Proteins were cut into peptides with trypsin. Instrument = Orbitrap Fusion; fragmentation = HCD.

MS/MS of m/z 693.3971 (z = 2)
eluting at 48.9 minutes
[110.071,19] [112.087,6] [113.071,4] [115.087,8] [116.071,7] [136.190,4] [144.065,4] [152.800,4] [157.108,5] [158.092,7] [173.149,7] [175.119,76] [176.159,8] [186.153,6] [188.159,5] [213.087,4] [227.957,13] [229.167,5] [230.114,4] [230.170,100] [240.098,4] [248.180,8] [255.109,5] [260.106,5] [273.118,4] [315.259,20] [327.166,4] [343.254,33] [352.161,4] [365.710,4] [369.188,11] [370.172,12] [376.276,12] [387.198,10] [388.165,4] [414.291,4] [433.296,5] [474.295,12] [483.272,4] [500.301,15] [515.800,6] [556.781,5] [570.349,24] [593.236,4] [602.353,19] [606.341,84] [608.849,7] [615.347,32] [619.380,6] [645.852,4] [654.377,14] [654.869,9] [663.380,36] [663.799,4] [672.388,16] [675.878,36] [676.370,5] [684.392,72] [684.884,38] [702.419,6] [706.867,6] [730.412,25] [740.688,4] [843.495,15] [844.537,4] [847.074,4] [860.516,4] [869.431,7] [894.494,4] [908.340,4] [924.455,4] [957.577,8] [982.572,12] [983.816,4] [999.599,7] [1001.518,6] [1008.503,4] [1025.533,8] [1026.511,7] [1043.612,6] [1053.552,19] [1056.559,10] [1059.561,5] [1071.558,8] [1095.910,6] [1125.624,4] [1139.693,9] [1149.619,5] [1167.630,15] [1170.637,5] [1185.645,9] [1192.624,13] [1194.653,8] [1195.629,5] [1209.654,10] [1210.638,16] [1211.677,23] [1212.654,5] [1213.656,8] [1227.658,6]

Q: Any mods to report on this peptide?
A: Yes, the peptide bears a TMT 6/10/11-plex tag on the N-terminus.

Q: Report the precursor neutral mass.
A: 1384.780 Da; that is (m/z − 1.00728) times 2.

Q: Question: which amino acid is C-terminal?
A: R, arginine.

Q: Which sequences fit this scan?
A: [TMT6plex]-IMQQIRPDR
How sure: confident, 99%

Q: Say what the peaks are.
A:
  112.087 R-NH3 immonium
  157.108 y1-H2O
  158.092 y1-NH3
  175.119 y1
  213.087 internal PD
  230.170 cleaved tag
  260.106 internal MQ
  273.118 y2-NH3
  315.259 a1
  343.254 b1
  369.188 y3-H2O
  370.172 y3-NH3
  387.198 y3
  388.165 internal MQQ
  474.295 b2
  500.301 b6(2+)
  602.353 b3
  606.341 b8(2+)
  684.392 parent-H2O(2+)
  684.884 parent-NH3(2+)
  702.419 a4
  730.412 b4
  843.495 b5
  894.494 y7-H2O
  982.572 b6-NH3
  999.599 b6
  1025.533 y8-H2O
  1026.511 y8-NH3
  1194.653 b8-NH3
  1211.677 b8

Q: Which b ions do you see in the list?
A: b1, b2, b3, b4, b5, b6 and b8.

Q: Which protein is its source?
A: RNA helicase (DmRH5, Q8MZI3), residues 328 to 336; it is shared, with other genes numbering 1.